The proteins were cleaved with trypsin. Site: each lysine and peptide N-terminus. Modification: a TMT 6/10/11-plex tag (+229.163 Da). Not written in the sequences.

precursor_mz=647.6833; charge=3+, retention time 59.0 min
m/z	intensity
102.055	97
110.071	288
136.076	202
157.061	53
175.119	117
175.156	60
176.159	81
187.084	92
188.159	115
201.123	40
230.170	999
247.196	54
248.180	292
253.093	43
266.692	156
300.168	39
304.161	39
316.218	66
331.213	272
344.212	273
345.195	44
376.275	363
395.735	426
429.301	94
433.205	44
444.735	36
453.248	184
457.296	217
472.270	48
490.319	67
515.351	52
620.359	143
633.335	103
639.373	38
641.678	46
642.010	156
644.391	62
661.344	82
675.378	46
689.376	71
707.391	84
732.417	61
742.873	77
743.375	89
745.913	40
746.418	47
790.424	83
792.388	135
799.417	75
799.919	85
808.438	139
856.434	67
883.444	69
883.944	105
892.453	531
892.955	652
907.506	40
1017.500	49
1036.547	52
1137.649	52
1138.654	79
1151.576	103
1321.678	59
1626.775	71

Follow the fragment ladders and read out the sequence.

For the precursor at m/z 647.6833 in charge state 3+, the neutral mass is 1940.028 Da.

Beginning at a proton (1.007), read the b ions from the N-terminus:
b1 344.212: +343.205 = N with the terminal +229.16
b2 457.296: +113.084 = L/I
b3 620.359: +163.063 = Y
b4 707.391: +87.032 = S
b5 808.438: +101.047 = T
b6 907.506: +99.068 = V
b7 1036.547: +129.041 = E
b8 1151.576: +115.029 = D
Between the last b ion and the whole peptide (MH+ - H2O): 771.45 = a stretch of undetermined residues

So far the sequence reads NLYSTVED[gap 771.45], with masses in place of the unread parts. Mass does not tell L from I, so L stands for either.

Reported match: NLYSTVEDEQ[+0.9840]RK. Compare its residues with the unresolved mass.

EQ[+0.9840]RK[+229.1629] accounts for the 771.45 gap (calc. 771.444).
Its calculated mass is 1940.026 Da, and the precursor gives 1940.028.

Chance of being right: 0.99
Annotation: {"immonium E": 102.06, "immonium Y": 136.08, "int(TV)": 201.12, "whole tag": 230.17, "y2(2+)": 266.69, "a1": 316.22, "y3(2+)": 331.21, "b1": 344.21, "y1": 376.28, "y4(2+)": 395.74, "a2": 429.30, "y5-NH3(2+)": 444.74, "y5(2+)": 453.25, "b2": 457.30, "y2-NH3": 515.35, "b3": 620.36, "p-H2O(3+)": 641.68, "p-NH3(3+)": 642.01, "y3-NH3": 644.39, "y9(2+)": 661.34, "b4-H2O": 689.38, "b4": 707.39, "y10(2+)": 742.87, "y10(2+) M+1": 743.38, "b5-H2O": 790.42, "y11(2+)": 799.42, "y11(2+) M+1": 799.92, "b5": 808.44, "b6": 907.51, "y6-NH3": 1017.50, "b7": 1036.55, "b8": 1151.58, "y9": 1321.68}